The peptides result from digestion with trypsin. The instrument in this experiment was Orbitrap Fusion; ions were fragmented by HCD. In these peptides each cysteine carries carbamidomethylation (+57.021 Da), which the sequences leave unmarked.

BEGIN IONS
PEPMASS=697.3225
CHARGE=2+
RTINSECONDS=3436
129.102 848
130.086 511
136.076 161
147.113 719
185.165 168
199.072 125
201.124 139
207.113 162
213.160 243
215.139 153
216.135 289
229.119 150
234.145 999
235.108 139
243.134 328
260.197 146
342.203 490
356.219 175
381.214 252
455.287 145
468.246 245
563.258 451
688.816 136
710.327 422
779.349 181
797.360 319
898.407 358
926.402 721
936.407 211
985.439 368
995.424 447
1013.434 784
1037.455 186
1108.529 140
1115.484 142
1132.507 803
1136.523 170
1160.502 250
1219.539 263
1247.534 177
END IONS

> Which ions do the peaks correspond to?
y1 +K = 147.113, y2 +S = 234.145, y3 +F = 381.214, y4 +S = 468.246, b4 = 563.258, b5 +F = 710.327, b6 +S = 797.360, b7 +E = 926.402, b8 +S = 1013.434, b9 +F = 1160.502, b10 +S = 1247.534, y1-H2O = 129.102, y1-NH3 = 130.086, y2-H2O = 216.135, y10-H2O = 1219.539, b6-H2O = 779.349, b8-H2O = 995.424, a7 = 898.407, a8 = 985.439, a9 = 1132.507, precursor-NH3^2 = 688.816, int FS-CO = 207.113, int FS = 235.108, imm. Y = 136.076

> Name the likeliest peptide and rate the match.
RNYEFSESFSK (confident)

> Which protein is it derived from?
ATP synthase gamma chain (atpG, Q8RGE1), residues 128 to 138.

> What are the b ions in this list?
b4, b5, b6, b7, b8, b9 and b10.